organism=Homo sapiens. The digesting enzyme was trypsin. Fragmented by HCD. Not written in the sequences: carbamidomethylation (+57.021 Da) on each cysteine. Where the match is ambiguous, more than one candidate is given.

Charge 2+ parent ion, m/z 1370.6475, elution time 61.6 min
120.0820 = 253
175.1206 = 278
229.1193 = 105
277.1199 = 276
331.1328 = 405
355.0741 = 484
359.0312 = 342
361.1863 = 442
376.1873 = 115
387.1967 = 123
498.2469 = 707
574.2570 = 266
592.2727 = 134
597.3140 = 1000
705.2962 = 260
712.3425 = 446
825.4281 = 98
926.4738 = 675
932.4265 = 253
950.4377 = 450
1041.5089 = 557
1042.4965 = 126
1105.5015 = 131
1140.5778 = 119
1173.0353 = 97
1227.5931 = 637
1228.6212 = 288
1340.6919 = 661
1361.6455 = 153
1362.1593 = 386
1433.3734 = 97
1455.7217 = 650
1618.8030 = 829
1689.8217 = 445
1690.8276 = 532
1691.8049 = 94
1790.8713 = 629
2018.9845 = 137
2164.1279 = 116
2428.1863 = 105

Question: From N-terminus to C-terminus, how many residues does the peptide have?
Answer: It contains 24 residues.

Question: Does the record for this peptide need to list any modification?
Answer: The answer is no.

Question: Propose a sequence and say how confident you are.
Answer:
1. EVFESMNLTAYDLSVDTLDVHADR (0.99)

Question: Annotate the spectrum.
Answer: imm F at 120.0820, y1 at 175.1206, b2 at 229.1193, int. FE at 277.1199, y3 at 361.1863, b3 at 376.1873, y4 at 498.2469, b5-H2O at 574.2570, b5 at 592.2727, y5 at 597.3140, b6-H2O at 705.2962, y6 at 712.3425, y7 at 825.4281, y8 at 926.4738, b8-H2O at 932.4265, b8 at 950.4377, y9 at 1041.5089, b10-NH3 at 1105.5015, y10 at 1140.5778, y12 at 1340.6919, precursor-H2O++ at 1361.6455, y13 at 1455.7217, y15 at 1689.8217, y15 M+1 at 1690.8276, y16 at 1790.8713

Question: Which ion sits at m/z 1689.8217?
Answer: m/z 1689.8217, ion y15, the last 15 residues (AYDLSVDTLDVHADR), charge 1+.